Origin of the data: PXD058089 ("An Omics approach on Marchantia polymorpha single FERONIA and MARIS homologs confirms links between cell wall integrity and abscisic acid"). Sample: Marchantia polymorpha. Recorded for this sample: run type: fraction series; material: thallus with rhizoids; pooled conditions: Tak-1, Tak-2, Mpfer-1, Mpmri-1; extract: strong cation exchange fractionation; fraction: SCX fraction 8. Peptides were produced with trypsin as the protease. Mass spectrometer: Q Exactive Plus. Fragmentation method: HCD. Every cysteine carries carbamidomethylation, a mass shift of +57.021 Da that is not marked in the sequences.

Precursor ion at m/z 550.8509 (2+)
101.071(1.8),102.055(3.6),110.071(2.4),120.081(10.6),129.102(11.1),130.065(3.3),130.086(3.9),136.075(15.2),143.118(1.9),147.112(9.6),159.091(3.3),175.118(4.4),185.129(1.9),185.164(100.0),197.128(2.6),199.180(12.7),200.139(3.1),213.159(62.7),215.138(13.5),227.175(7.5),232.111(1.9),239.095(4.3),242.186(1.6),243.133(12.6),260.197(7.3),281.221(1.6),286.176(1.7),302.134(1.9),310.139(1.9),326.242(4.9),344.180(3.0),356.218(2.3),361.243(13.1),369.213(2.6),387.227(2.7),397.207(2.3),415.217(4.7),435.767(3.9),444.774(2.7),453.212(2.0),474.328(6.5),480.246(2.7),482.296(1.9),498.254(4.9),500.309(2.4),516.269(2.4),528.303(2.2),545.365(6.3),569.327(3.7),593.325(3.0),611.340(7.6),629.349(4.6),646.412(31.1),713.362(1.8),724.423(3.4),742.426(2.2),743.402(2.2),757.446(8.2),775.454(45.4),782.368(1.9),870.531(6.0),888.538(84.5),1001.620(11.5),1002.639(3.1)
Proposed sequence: VLLETALTLK
Certainty: 99%
Other possibilities: none
PTMs: none | Formula: C51H93N11O15 | Calculated mass: 1099.6853 Da | Precursor mass error: +1.8 ppm | Backbone bonds with an ion: 9 of 9 | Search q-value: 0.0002 | Neutral mass: 1099.687 Da | Order not shown by the fragments: none
Marked peaks:
102.055: E immonium
129.102: y1-H2O+
130.086: y1-NH3+
147.112: y1+
185.129: internal AL
185.164: a2+
197.128: internal LT-H2O
199.180: internal LL-CO
213.159: b2+
215.138: internal LT
227.175: internal LL
242.186: y2-H2O+
243.133: internal LE
260.197: y2+
286.176: internal TAL
302.134: internal ETA
326.242: b3+
344.180: internal LET
356.218: internal LLE
361.243: y3+
415.217: internal LETA
435.767: y8-H2O++
444.774: y8++
474.328: y4+
545.365: y5+
646.412: y6+
757.446: y7-H2O+
775.454: y7+
870.531: y8-H2O+
888.538: y8+
1001.620: y9+